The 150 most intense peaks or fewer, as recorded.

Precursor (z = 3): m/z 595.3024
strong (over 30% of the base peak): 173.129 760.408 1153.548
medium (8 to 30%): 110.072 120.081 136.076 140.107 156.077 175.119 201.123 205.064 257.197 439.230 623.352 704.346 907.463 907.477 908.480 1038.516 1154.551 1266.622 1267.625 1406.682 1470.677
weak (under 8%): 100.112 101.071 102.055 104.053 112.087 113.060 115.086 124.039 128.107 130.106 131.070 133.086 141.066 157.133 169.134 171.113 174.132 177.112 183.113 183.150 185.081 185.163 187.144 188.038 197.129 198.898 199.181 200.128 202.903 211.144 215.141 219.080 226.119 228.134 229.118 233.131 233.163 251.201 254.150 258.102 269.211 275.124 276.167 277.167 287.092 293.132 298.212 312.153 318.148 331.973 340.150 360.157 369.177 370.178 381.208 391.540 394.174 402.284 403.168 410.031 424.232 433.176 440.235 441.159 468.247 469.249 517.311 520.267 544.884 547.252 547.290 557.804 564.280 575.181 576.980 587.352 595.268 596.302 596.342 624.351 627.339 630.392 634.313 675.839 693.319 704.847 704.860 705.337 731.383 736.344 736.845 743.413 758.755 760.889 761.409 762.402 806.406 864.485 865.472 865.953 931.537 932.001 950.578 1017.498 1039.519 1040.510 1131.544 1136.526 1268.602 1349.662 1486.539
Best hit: SIIGM[Oxidation]IDMFHK[Propionyl]YTR - probable
PTMs: oxidation on M5 and propionylation on K11
Chemical formula: C80H126N20O22S2
Monoisotopic mass: 1782.8797 Da
Error: +3.2 ppm
Order taken from the database: S1-I2, G4-M5
Fragment ions: 104.053 is imm. M, 110.072 is imm. H, 112.087 is imm. R-NH3, 120.081 is imm. F, 136.076 is imm. Y, 171.113 is internal IG, 173.129 is a2+, 174.132 is a2+ iso1, 175.119 is y1+, 183.113 is b2-H2O+, 201.123 is b2+, 205.064 is internal GM[Oxidation], 229.118 is internal ID, 276.167 is y2+, 318.148 is internal IGM[Oxidation], 360.157 is internal IDM, 433.176 is internal GM[Oxidation]ID, 439.230 is y3+, 440.235 is y3+ iso1, 623.352 is y4+, 624.351 is y4+ iso1, 760.408 is y5+, 761.409 is y5+ iso1, 907.477 is y6+, 908.480 is y6+ iso1, 1038.516 is y7+, 1039.519 is y7+ iso1, 1136.526 is y8-NH3+, 1153.548 is y8+, 1154.551 is y8+ iso1, 1266.622 is y9+, 1267.625 is y9+ iso1, 1349.662 is y10-CH4SO+, 1406.682 is y11-CH4SO+, 1470.677 is y11+

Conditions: Peptides were generated by digestion with trypsin. Source instrument: Q Exactive HF.